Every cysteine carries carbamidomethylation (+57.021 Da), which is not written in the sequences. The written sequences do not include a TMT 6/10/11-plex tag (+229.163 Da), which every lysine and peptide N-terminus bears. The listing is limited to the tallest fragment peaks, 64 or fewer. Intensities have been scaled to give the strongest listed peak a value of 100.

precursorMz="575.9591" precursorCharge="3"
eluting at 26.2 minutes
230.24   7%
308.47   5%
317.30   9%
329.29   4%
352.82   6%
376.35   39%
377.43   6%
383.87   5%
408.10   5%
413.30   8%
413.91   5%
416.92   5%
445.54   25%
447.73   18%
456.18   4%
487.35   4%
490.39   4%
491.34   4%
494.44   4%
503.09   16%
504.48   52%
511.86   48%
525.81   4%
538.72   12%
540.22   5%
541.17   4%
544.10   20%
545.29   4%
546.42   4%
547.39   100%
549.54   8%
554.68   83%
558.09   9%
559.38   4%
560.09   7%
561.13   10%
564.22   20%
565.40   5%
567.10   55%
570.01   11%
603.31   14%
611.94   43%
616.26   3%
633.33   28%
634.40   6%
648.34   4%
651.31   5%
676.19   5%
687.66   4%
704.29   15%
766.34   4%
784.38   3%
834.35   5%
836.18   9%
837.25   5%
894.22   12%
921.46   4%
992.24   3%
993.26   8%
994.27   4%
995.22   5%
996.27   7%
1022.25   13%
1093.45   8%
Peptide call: FNCDQQAEQK (very high)
Modifications: only the fixed ones | Explained intensity: 49% | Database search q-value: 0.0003 | Protein: Capping protein-inhibiting regulator of actin dynamics (CRACD, Q6ZU35) | Residues: 858-867
Fragment assignments: 317.30 = y3(2+), 376.35 = y1, 377.43 = y1 isotope, 416.92 = y5(2+), 447.73 = b5(2+), 504.48 = y2, 511.86 = b6(2+), 547.39 = b7(2+), 570.01 = p-H2O(3+), 611.94 = b8(2+), 616.26 = y3-NH3, 633.33 = y3, 634.40 = y3 isotope, 651.31 = b3, 704.29 = y4, 766.34 = b4, 894.22 = b5, 1022.25 = b6, 1093.45 = b7

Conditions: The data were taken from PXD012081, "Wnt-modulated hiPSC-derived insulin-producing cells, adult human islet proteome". The sample comes from Homo sapiens. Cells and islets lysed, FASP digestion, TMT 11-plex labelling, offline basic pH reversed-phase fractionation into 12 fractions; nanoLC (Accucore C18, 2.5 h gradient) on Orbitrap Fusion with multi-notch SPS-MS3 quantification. The sample: run type: fraction series; material: hiPSC-derived pancreatic endocrine cells and adult pancreatic islets (mixed in TMT pool); extract: basic pH reversed-phase peptide fraction. Protein cleavage by trypsin. The measurements used Orbitrap Fusion as the mass spectrometer and CID for fragmentation. Fragment m/z values are accurate only to about 0.5.